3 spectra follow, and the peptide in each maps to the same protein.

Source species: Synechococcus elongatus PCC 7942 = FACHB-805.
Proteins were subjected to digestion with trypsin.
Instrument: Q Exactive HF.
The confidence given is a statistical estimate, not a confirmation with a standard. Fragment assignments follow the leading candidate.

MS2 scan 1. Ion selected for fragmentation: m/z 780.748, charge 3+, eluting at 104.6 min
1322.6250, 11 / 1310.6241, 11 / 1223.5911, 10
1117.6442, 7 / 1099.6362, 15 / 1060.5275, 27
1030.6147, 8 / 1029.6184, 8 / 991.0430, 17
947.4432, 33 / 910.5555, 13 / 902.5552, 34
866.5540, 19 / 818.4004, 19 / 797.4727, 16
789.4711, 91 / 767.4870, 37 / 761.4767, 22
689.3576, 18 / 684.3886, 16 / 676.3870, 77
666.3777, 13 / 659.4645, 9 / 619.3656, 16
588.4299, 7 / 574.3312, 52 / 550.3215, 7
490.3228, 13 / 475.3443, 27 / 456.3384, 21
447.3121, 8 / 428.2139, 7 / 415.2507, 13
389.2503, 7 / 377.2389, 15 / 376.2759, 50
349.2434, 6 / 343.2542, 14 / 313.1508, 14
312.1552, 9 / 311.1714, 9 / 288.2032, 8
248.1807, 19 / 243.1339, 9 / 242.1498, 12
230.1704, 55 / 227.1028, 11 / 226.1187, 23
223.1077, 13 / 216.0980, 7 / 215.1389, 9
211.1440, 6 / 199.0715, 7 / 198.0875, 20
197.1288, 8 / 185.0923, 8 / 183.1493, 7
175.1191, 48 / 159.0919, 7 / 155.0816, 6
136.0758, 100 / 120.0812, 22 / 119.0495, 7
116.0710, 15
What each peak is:
175.1191 → y1 +R
288.2032 → y2 +I
389.2503 → y3 +T
574.3312 → y5 +GQ
689.3576 → y6 +D
818.4004 → y7 +E
947.4432 → y8 +E
1060.5275 → y9 +L
1223.5911 → y10 +Y
1310.6241 → y11 +S
377.2389 → b1 +[TMT6plex]-F
490.3228 → b2 +I
619.3656 → b3 +E
676.3870 → b4 +G
789.4711 → b5 +L
902.5552 → b6 +L
1030.6147 → b7 +Q
1117.6442 → b8 +S
1099.6362 → b8-H2O
349.2434 → a1
761.4767 → a5
197.1288 → int(TI-H2O)
198.0875 → int(QS-H2O)
215.1389 → int(TI)
216.0980 → int(QS)
242.1498 → int(LQ)
243.1339 → int(IE)
120.0812 → immonium F
136.0758 → immonium Y
230.1704 → tag ion
Candidates, best first:
  [TMT6plex]-FIEGLLQSYLEEDGQTIR 99%
Another precursor seems to contribute: [TMT6plex]-GQPATLLPSTGTTTIATPELTVLVTPQSP, 4+, precursor 780.94. Ions: y1 116.0710, b2 415.2507, y4 428.2139, b5 684.3886, b6 797.4727, b7 910.5555

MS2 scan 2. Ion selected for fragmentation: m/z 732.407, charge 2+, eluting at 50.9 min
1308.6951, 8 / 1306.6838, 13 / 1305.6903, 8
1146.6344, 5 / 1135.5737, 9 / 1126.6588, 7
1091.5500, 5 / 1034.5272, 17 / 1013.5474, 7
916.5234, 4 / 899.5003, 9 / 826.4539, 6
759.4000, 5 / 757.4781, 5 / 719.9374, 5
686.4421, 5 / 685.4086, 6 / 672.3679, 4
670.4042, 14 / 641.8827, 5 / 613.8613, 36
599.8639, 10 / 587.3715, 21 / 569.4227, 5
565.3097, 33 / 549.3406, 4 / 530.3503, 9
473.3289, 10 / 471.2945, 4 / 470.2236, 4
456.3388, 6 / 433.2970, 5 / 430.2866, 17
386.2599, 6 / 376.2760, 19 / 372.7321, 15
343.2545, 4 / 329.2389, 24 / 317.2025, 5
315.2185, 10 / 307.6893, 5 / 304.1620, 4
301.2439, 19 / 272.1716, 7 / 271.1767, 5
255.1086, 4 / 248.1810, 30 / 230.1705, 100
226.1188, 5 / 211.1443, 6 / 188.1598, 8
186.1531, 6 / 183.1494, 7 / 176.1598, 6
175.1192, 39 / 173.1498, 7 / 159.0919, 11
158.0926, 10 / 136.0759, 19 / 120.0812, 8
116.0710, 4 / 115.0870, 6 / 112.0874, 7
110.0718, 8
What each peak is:
175.1192 → y1 +R
565.3097 → y4 +NYL
1034.5272 → y9
1135.5737 → y10 +T
329.2389 → b1 +[TMT6plex]-V
430.2866 → b2 +T
685.4086 → b5 +PGT
899.5003 → b7 +VD
1013.5474 → b8 +N
158.0926 → y1-NH3
271.1767 → y2-NH3
301.2439 → a1
470.2236 → int(PGTVD)
112.0874 → immonium R-NH3
136.0759 → immonium Y
230.1705 → tag ion
Candidates, best first:
  [TMT6plex]-VTPGTVDNYLR 99%

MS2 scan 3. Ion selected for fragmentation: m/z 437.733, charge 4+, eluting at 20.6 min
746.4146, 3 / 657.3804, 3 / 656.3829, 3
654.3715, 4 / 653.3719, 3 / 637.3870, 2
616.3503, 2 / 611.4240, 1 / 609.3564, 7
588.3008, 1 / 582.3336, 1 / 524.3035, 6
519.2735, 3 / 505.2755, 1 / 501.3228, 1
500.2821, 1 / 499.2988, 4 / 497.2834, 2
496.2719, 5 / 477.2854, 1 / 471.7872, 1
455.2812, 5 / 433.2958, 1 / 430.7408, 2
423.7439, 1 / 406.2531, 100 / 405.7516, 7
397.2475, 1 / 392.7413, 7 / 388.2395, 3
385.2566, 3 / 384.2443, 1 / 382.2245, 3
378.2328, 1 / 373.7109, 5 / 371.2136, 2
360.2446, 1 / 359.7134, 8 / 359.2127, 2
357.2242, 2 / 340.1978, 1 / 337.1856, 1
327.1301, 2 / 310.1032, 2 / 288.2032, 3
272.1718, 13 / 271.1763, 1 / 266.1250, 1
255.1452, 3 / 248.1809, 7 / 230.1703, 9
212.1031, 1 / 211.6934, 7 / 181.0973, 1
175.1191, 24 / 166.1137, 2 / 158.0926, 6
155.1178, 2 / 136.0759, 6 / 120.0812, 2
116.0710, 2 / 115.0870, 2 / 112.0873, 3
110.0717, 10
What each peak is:
175.1191 → y1 +R
272.1718 → y2 +P
385.2566 → y3 +I
500.2821 → y4 +D
359.2127 → b1 +[TMT6plex]-E
496.2719 → b2 +H
609.3564 → b3 +L
746.4146 → b4 +H
373.7109 → b4++
519.2735 → b6++ +QY
158.0926 → y1-NH3
255.1452 → y2-NH3
327.1301 → int(PND)
110.0717 → immonium H
112.0873 → immonium R-NH3
136.0759 → immonium Y
230.1703 → tag ion
Candidates, best first:
  [TMT6plex]-EHLHQYPNDIPR 99%

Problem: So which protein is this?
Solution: SynR (synR, Q31KD0).

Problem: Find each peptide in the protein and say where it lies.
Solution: VTPGTVDNYLR (91-101), EHLHQYPNDIPR (102-113), FIEGLLQSYLEEDGQTIR (162-179).

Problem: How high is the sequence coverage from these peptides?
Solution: 41/362 residues (11%).